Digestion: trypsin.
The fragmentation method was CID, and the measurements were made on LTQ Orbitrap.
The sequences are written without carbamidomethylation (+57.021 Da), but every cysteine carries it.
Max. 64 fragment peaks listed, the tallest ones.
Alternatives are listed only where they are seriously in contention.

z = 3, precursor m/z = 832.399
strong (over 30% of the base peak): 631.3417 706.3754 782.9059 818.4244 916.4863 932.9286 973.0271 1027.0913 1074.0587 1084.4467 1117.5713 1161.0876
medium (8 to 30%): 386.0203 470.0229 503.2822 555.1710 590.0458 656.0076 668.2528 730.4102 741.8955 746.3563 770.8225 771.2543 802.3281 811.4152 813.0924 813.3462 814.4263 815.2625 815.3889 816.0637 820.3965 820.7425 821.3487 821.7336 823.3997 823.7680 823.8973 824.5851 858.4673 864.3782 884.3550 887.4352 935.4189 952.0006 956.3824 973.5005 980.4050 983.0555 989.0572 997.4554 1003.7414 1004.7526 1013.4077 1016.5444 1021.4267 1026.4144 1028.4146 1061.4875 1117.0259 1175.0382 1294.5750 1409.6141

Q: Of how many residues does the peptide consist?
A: Residues: 21.

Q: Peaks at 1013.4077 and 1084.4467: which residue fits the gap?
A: The interval measures 71.0390 and matches alanine (A), residue mass 71.0371.

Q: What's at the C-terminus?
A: K, lysine.

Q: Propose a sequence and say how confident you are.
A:
1. YVDTFEEEAPIDLDQVQQDLK (99%)

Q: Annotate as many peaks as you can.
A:
ion	m/z
y4	503.2822
y5	631.3417
y6	730.4102
y7	858.4673
y8	973.5005
y12 2+	706.3754
y13 2+	741.8955
y19 2+	1117.0259
b8	1013.4077
b9	1084.4467
b11	1294.5750
b12	1409.6141

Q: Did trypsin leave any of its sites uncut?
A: The peptide contains none.

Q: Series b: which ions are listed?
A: b8, b9, b11 and b12.

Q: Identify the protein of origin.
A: site-specific DNA-methyltransferase (adenine-specific) (DQU50_05650, A0A2W2NUY4), residues 533 to 553 (shared; other genes: 27).

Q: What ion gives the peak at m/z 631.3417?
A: m/z 631.3417 = y5; the last 5 residues (QQDLK), charge 1+.